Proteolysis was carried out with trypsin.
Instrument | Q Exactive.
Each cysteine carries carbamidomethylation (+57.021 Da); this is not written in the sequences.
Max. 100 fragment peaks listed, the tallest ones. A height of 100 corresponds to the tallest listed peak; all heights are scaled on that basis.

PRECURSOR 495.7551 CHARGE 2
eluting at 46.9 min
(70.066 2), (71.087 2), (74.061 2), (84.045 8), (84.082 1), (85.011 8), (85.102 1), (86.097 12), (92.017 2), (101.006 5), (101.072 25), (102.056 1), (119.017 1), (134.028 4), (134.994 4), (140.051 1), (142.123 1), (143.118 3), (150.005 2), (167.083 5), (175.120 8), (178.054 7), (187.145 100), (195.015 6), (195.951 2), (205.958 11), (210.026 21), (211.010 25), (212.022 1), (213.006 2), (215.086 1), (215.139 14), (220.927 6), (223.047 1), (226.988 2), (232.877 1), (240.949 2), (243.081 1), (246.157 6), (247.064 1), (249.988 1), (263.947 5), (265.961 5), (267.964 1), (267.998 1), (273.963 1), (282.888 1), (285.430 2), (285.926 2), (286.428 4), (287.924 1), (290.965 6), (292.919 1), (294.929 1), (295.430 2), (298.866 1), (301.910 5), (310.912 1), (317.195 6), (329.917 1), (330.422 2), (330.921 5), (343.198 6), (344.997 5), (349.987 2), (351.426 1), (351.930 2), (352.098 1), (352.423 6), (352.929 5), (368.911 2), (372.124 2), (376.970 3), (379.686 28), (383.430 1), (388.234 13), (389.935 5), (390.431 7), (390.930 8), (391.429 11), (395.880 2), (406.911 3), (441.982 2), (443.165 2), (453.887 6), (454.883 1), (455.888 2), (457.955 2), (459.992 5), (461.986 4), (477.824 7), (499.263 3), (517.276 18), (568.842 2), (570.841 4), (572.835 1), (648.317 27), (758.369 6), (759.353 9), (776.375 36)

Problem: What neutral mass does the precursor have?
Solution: From (m/z − 1.00728) × 2 we get 989.496 Da.

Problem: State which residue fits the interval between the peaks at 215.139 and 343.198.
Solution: The separation is 128.059, consistent with glutamine (Q) at residue mass 128.059.

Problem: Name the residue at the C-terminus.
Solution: R = arginine.

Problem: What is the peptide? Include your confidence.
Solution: TIQMEAAAR 99%

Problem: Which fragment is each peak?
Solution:
74.061,a_1
84.045,E-H2O immonium
86.097,L/I immonium
101.072,Q immonium
102.056,E immonium
175.120,y_1
187.145,a_2
215.139,b_2
246.157,y_2
317.195,y_3
343.198,b_3
379.686,y_7-H2O++
388.234,y_4
499.263,y_5-H2O
517.276,y_5
648.317,y_6
758.369,y_7-H2O
759.353,y_7-NH3
776.375,y_7

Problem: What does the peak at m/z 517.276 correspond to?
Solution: Ion: y_5. m/z: 517.276. Corresponds to the last 5 residues (EAAAR), charge 1+.

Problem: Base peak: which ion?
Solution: That peak, m/z 187.145, is a_2: the first 2 residues (TI), charge 1+, minus CO.